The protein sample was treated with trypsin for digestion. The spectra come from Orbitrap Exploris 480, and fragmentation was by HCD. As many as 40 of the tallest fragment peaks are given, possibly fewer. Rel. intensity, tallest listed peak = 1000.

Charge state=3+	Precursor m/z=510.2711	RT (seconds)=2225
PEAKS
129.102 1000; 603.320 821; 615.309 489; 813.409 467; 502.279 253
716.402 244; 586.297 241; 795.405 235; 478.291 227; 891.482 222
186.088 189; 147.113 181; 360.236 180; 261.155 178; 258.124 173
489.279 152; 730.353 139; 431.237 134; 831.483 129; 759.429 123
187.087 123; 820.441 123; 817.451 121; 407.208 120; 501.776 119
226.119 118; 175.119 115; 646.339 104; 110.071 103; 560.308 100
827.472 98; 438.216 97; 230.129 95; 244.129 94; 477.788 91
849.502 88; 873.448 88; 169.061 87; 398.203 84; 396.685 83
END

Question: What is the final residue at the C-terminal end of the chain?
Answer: Lysine, K.

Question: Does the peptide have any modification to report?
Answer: The answer is no.

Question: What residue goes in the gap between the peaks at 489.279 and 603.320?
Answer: The separation is 114.041, consistent with asparagine (N) at residue mass 114.043.

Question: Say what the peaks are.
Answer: y1 +K at 147.113 | y3 +GR at 360.236 | y4 +E at 489.279 | y5 +N at 603.320 | y6 +L at 716.402 | y7 +T at 817.451 | b5 at 615.309 | b7 +PT at 813.409 | b7^2+ at 407.208 | y1-H2O at 129.102 | y5-NH3 at 586.297 | b7-H2O at 795.405 | b7-H2O^2+ at 398.203

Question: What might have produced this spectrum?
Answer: LDRTEPTLNEGRK
P(correct): 0.99

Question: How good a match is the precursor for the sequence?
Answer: m/z calculated: 510.2741. Resulting error: -5.9 ppm.

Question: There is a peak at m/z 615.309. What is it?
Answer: The identity of the m/z 615.309 peak is b5: the first 5 residues (LDRTE), charge 1+.

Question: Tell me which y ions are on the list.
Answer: y1, y3, y4, y5, y6 and y7.

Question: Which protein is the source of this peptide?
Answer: Beta-lactamase (RL1352, Q1MJL1, Rhizobium johnstonii), residues 178 to 190; it is shared, with other genes numbering 8.